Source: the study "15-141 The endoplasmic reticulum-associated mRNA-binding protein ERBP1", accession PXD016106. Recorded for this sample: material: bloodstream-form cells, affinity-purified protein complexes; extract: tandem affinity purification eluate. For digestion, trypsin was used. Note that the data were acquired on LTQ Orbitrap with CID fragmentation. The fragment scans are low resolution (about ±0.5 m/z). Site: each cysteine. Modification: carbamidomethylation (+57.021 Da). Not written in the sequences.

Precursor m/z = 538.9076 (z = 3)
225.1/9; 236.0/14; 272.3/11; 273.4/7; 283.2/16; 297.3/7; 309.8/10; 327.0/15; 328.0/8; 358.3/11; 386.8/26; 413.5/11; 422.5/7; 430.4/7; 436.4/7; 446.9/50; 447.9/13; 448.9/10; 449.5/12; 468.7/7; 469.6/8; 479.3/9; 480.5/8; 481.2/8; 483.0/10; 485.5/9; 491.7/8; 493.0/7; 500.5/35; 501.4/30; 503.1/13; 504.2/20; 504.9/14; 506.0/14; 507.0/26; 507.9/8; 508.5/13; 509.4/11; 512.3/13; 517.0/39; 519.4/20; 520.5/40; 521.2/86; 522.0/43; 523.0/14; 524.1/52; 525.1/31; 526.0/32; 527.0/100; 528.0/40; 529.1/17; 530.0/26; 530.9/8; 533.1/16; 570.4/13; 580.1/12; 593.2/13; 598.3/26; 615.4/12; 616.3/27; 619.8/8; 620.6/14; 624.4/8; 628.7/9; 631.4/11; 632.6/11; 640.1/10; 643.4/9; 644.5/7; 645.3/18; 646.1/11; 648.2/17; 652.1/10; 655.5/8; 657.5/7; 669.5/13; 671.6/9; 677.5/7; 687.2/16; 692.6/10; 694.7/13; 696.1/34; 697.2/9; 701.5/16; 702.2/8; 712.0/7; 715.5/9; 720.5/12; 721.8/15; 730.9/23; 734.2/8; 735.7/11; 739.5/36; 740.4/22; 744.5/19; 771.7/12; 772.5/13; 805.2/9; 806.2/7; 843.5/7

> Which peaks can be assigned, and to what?
y5 701.5 | y6 +A 772.5 | y6^2 386.8 | y8^2 +VQ 500.5 | y11^2 +FED 696.1 | y12^2 +S 739.5 | b2 +HS 225.1 | b5 +FED 616.3 | b6^2 +V 358.3 | b7 +Q 843.5 | b7^2 422.5

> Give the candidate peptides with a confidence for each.
HSFEDVQACHTQR (confidence 0.95)

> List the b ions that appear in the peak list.
b2, b5, b6 and b7.

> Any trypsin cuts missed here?
None.

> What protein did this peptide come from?
Mitochondrial SSU ribosomal protein (Tb11.02.0130, Q386Q7), residues 567 to 579.

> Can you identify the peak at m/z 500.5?
Identity of m/z 500.5: y8^2 - the last 8 residues (VQACHTQR), charge 2+.